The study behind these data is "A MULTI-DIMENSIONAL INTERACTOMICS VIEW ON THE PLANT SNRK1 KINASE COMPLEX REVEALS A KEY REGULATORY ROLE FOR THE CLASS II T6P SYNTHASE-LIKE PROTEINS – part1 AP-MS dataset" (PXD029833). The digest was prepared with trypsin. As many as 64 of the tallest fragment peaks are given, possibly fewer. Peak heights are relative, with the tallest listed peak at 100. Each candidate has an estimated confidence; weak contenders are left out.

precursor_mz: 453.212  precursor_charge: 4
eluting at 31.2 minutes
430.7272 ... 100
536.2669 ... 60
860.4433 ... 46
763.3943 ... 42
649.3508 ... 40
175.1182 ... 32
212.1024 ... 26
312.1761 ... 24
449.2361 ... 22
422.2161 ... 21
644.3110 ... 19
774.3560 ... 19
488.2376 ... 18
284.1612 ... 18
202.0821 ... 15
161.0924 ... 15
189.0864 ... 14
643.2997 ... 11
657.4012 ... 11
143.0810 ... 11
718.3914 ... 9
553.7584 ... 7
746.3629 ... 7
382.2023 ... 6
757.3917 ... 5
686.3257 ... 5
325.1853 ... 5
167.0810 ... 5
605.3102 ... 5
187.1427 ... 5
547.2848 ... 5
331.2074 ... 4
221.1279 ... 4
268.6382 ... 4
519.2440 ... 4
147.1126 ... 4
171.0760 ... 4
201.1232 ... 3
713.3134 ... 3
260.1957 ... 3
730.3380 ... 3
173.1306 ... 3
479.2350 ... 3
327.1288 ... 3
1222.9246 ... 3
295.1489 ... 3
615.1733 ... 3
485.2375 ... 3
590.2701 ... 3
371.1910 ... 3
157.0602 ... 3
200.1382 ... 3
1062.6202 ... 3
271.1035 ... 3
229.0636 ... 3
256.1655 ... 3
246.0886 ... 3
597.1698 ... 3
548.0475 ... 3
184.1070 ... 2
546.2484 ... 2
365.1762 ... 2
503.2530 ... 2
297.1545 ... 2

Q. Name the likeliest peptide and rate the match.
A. STLSNSNMDPNLSHHR
ID confidence: almost certain

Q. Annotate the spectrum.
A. y7^2 430.7272 | y4 536.2669 | y7 860.4433 | y6 763.3943 | y5 649.3508 | y1 175.1182 | internal PN 212.1024 | y2 312.1761 | y3 449.2361 | y7-17^2 422.2161 | y8^2 488.2376 | b3-18 284.1612 | internal SN 202.0821 | a2 161.0924 | b2 189.0864 | y9^2 553.7584 | y6-17 746.3629 | y6^2 382.2023 | y5^2 325.1853 | y4^2 268.6382 | y4-17 519.2440 | b2-18 171.0760 | internal LS 201.1232 | y8-18^2 479.2350 | internal DPN 327.1288 | y2-17 295.1489 | b5-18 485.2375 | b6 590.2701 | b4-18 371.1910 | internal NM 246.0886 | internal PN-28 184.1070 | b5 503.2530

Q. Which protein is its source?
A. UTP:RNA uridylyltransferase 1 (URT1, O64642), residues 192 to 207; the same sequence is also encoded elsewhere (other genes: 3).

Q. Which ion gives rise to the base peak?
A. That peak, m/z 430.7272, is y7^2: the last 7 residues (PNLSHHR), charge 2+.

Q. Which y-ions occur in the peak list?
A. y1, y2, y3, y4, y5, y6, y7, y8 and y9.

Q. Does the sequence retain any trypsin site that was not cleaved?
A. None.